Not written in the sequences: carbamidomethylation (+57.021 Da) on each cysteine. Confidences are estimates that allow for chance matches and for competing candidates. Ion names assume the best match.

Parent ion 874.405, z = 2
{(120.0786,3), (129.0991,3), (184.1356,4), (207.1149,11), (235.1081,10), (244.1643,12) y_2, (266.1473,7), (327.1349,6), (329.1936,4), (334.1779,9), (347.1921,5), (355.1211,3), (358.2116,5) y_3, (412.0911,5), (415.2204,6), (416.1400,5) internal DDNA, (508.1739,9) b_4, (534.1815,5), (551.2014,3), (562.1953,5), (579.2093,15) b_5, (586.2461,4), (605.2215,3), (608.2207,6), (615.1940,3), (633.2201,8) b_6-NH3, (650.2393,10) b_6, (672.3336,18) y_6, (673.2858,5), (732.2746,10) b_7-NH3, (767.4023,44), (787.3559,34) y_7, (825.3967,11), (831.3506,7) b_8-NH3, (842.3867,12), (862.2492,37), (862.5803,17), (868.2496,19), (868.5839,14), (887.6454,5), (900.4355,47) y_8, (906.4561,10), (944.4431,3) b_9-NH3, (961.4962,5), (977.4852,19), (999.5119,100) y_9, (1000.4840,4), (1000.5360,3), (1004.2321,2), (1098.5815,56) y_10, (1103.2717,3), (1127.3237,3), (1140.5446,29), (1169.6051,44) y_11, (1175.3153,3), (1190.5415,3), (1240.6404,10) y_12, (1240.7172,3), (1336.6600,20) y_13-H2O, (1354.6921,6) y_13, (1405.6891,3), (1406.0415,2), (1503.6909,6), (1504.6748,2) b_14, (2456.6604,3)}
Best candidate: YDDNAAVVIDQEGNPK (99%)
Chemical formula: C74H114N20O29; Calculated mass: 1746.8061 Da; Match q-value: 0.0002; From protein: Large ribosomal subunit protein uL14c (rpl14, P56792); Protein positions: 79-94; Protein's organism: Arabidopsis thaliana; Precursor neutral mass: 1746.795 Da; Residues whose order the peaks leave open: Y1-D3, Q11-G13, P15-K16

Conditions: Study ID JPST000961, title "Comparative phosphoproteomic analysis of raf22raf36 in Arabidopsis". Species: Arabidopsis thaliana. Enzyme used for proteolysis: trypsin. Instrument: TripleTOF 5600.